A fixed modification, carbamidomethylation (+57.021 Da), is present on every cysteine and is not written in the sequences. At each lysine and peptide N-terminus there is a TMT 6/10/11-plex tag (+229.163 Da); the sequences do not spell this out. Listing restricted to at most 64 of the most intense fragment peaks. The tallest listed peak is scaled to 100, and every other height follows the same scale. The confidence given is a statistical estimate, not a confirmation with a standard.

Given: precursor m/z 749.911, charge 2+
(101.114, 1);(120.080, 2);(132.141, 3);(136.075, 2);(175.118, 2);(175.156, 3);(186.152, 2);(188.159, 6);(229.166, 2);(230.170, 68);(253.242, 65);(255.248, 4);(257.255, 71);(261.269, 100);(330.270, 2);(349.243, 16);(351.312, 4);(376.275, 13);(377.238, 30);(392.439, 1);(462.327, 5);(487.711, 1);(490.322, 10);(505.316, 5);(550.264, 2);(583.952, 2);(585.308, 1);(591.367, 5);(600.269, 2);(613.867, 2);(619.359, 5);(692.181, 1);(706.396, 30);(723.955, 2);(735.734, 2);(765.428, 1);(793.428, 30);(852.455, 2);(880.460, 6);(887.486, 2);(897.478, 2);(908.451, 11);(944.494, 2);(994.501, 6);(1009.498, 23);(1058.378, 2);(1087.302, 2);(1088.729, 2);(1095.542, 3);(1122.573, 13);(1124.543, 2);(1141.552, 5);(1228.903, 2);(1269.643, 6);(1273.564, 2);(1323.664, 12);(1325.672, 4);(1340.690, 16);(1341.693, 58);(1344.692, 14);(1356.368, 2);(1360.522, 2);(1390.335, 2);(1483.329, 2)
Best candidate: FITDSSNEK - 99%
PTMs: only the fixed ones; Elemental formula: C60[13C]8H109N13[15N]2O22; Matched intensity: 40%; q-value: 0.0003; Taxon: Mytilus galloprovincialis; Neutral mass: 1497.807 Da
Annotated peaks: 376.28 (y1), 505.32 (y2), 619.36 (y3), 908.45 (y6), 1009.50 (y7), 1122.57 (y8), 377.24 (b1), 490.32 (b2), 591.37 (b3), 706.40 (b4), 793.43 (b5), 880.46 (b6), 994.50 (b7), 349.24 (a1), 462.33 (a2), 765.43 (a5), 120.08 (imm. F), 230.17 (cleaved tag)

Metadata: Organism: Mytilus galloprovincialis. Sample conditions: run type: fraction series; material: gills; mixed conditions: control, solvent control (acetone) and TDCPP 10 µg/L at 7 and 28 days; extract: high pH reversed-phase peptide fraction; fraction: fraction 4. The digestion used trypsin. The data come from LTQ Orbitrap Elite.